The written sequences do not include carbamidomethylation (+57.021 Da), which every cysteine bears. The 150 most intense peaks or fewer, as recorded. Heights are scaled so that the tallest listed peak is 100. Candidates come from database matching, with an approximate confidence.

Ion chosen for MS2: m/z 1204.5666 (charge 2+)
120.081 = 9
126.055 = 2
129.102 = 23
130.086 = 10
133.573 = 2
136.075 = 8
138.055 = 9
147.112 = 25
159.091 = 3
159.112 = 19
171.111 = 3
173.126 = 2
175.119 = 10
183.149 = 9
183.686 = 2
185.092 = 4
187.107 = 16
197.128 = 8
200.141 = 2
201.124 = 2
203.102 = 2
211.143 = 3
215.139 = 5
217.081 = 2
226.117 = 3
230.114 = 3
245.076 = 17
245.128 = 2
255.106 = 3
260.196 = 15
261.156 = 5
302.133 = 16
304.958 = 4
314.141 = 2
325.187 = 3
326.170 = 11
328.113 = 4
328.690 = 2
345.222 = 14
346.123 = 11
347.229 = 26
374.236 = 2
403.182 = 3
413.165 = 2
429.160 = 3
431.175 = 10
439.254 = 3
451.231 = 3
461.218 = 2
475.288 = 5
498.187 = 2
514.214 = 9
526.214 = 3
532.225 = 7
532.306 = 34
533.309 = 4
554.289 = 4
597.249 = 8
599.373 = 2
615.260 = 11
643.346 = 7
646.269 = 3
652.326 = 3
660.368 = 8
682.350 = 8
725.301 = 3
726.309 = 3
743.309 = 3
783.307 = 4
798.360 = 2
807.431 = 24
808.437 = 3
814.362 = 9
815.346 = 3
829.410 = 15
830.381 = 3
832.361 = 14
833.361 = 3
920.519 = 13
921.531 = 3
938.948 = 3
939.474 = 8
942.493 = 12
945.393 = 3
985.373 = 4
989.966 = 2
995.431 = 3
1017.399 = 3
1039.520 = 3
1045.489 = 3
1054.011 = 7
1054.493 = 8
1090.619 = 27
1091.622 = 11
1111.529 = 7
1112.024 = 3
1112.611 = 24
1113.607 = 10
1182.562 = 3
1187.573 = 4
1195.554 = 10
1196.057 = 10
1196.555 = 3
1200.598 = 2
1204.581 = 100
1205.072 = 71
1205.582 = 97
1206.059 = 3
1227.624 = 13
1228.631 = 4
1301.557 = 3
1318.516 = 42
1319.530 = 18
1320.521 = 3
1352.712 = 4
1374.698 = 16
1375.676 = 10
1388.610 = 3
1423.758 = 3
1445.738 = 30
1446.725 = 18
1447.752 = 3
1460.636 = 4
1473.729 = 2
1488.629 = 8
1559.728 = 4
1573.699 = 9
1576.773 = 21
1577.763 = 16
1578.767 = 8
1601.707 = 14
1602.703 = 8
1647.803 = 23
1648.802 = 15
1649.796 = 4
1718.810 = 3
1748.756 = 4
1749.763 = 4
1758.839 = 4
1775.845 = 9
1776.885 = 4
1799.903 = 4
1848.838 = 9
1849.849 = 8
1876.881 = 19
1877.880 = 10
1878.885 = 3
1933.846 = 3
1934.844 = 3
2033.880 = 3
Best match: SVDETTQAMAFDGIIFQGQSLK and a sodium ion in place of a proton (+21.982 Da), position not fixed by the fragments
Conf.: high
Protein: Splicing factor U2AF 65 kDa subunit (U2af2, P26369)
Protein positions: 204-225
Precursor neutral mass: 2407.119 Da
Explained peaks:
* 120.081 = imm F
* 129.102 = y1-H2O
* 130.086 = y1-NH3
* 147.112 = y1
* 159.112 = a2
* 171.111 = GI internal
* 173.126 = SL-CO internal
* 185.092 = TT-H2O internal
* 187.107 = b2
* 201.124 = SL internal
* 203.102 = TT internal
* 217.081 = DE-CO internal
* 230.114 = TQ internal
* 245.076 = DE internal
* 260.196 = y2
* 302.133 = b3
* 328.113 = DET-H2O internal
* 346.123 = DET internal
* 347.229 = y3
* 403.182 = a4
* 413.165 = b4-H2O
* 431.175 = b4
* 475.288 = y4
* 514.214 = b5-H2O
* 532.225 = b5
* 532.306 = y5
* 533.309 = y5 isotope
* 615.260 = b6-H2O
* 643.346 = y6-NH3
* 660.368 = y6
* 743.309 = b7-H2O
* 807.431 = y7
* 808.437 = y7 isotope
* 814.362 = b8-H2O
* 815.346 = b8-NH3
* 832.361 = b8
* 833.361 = b8 isotope
* 920.519 = y8
* 938.948 = y17 2+
* 945.393 = b9-H2O
* 1017.399 = b10-NH3
* 1045.489 = y19-NH3 2+
* 1054.011 = y19 2+
* 1090.619 = y10
* 1091.622 = y10 isotope
* 1111.529 = y20 2+
* 1112.024 = y20 2+ isotope
* 1195.554 = p-H2O 2+
* 1196.057 = p-H2O 2+ isotope
* 1196.555 = p-H2O 2+ 2nd isotope
* 1227.624 = y11
* 1228.631 = y11 isotope
* 1318.516 = b12
* 1319.530 = b12 isotope
* 1374.698 = y12
* 1445.738 = y13
* 1460.636 = a14
* 1488.629 = b14
* 1559.728 = y14-NH3
* 1576.773 = y14
* 1577.763 = y14 isotope
* 1578.767 = y14 2nd isotope
* 1601.707 = b15
* 1602.703 = b15 isotope
* 1647.803 = y15
* 1648.802 = y15 isotope
* 1649.796 = y15 2nd isotope
* 1748.756 = b16
* 1749.763 = b16 isotope
* 1758.839 = y16-NH3
* 1775.845 = y16
* 1876.881 = y17
* 1877.880 = y17 isotope
* 1878.885 = y17 2nd isotope
* 1933.846 = b18
* 1934.844 = b18 isotope

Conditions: Sample origin: Mus musculus. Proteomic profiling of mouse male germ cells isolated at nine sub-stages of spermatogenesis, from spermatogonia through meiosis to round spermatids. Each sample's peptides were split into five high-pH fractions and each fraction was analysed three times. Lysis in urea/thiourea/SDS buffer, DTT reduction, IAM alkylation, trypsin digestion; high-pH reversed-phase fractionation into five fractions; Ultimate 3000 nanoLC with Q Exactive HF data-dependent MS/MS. Recorded for this sample: material: male germ cells; fraction: fraction 3. Digestion of the proteins employed trypsin. Tandem mass spectra were obtained on Q Exactive HF by means of HCD fragmentation.